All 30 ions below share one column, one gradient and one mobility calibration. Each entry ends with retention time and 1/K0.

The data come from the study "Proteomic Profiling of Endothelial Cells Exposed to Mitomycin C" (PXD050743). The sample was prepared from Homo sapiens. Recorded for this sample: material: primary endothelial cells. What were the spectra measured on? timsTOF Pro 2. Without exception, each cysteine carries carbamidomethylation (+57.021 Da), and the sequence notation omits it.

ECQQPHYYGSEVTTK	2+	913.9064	11.3	1.109
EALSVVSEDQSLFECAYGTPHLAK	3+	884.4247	48.8	1.099
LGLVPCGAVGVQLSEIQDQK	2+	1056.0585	50.2	1.201
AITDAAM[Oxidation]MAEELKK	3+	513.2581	28.5	0.799
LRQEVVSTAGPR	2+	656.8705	10.7	0.995
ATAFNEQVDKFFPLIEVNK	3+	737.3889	56.6	0.993
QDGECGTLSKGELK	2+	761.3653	10.5	1.036
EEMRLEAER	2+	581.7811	11.1	0.907
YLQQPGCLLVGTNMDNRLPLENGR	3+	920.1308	47.2	1.012
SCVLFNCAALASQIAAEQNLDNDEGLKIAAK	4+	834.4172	54.6	1.074
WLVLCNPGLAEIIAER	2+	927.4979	60.6	1.154
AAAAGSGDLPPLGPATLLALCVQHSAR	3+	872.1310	58.6	1.133
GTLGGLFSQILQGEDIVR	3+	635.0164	61.7	0.902
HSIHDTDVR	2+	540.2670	6.2	0.888
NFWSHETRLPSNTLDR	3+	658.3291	27.0	0.901
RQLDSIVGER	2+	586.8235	14.7	0.916
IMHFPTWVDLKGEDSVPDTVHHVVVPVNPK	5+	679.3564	49.1	0.997
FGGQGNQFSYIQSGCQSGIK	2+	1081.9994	29.8	1.190
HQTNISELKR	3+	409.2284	7.8	0.739
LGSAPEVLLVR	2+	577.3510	37.9	0.893
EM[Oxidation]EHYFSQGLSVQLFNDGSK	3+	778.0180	44.5	1.018
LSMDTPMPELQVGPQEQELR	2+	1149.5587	48.0	1.258
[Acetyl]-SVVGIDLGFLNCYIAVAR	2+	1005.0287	64.1	1.245
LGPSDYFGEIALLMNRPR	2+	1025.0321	60.4	1.250
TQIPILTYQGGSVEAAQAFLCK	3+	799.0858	56.5	1.074
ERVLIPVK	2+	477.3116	19.3	0.827
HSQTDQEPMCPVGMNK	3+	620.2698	14.3	0.808
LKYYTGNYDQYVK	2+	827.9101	22.8	1.091
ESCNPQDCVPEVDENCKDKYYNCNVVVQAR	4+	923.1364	25.1	1.064
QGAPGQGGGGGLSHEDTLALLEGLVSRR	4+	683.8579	54.3	0.999